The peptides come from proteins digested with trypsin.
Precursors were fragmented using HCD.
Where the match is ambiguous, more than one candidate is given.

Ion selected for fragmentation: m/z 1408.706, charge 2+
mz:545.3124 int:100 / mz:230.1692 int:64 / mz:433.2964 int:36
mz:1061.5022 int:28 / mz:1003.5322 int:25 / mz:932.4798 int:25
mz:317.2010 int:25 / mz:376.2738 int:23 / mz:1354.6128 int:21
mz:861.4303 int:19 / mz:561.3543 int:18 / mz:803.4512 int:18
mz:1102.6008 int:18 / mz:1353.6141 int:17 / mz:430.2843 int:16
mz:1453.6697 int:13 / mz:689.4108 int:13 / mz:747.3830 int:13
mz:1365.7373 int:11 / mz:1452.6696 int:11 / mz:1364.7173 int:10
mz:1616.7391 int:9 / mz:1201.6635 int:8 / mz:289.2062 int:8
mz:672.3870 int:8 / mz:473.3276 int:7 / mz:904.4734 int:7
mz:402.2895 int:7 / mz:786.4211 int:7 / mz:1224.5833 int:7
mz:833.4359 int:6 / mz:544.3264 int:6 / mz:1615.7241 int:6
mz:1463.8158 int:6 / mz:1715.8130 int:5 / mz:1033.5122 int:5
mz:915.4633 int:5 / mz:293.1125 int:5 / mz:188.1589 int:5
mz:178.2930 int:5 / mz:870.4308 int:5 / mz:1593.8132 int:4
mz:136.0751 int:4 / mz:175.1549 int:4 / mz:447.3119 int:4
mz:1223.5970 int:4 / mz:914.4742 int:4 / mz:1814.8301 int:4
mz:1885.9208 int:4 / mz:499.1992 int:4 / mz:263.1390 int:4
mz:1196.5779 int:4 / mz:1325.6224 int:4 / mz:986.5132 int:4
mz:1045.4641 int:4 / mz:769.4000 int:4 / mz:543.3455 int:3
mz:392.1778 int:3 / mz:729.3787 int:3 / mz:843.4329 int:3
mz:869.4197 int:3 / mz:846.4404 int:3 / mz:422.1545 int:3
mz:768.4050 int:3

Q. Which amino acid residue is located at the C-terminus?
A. Residue: lysine (K).

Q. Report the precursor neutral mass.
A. With 1.00728 as the proton mass, (m/z − 1.00728) × 2 = 2815.397 Da.

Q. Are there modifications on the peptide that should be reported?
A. Yes. Present: a TMT 6/10/11-plex tag on the N-terminus, oxidation on W4 and a TMT 6/10/11-plex tag on K20.

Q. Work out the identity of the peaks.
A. immonium Y 136.0751; intact tag 230.1692; int(VY) 263.1390; a1+ 289.2062; int(EY) 293.1125; b1+ 317.2010; y1+ 376.2738; int(YEV) 392.1778; a2+ 402.2895; int(EYE) 422.1545; b2+ 430.2843; y2+ 433.2964; y3-H2O+ 543.3455; y3-NH3+ 544.3264; b3+ 545.3124; y3+ 561.3543; y4-NH3+ 672.3870; y4+ 689.4108; b4-H2O+ 729.3787; b4+ 747.3830; y5-NH3+ 786.4211; y5+ 803.4512; a5+ 833.4359; b5+ 861.4303; a6+ 904.4734; y6-NH3+ 915.4633; b6+ 932.4798; y7-NH3+ 986.5132; y7+ 1003.5322; a7+ 1033.5122; b7+ 1061.5022; y8+ 1102.6008; a8+ 1196.5779; y9+ 1201.6635; b8+ 1224.5833; a9+ 1325.6224; b9+ 1353.6141; b9+ isotope 1354.6128; y10+ 1364.7173; b10+ 1452.6696; b10+ isotope 1453.6697; y11+ 1463.8158; b11+ 1615.7241; b11+ isotope 1616.7391

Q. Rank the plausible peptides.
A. (+229.16)-SLDW(+15.99)NAEYEVYVVAENQQGK(+229.16)
Chance of being right: 90%

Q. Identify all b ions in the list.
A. b1, b2, b3, b4, b5, b6, b7, b8, b9, b10 and b11.

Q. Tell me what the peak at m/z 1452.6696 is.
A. What appears at m/z 1452.6696 is b10+, namely the first 10 residues (SLDWNAEYEV), charge 1+.

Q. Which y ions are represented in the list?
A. y1, y2, y3, y4, y5, y7, y8, y9, y10 and y11.

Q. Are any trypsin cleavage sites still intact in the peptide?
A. None.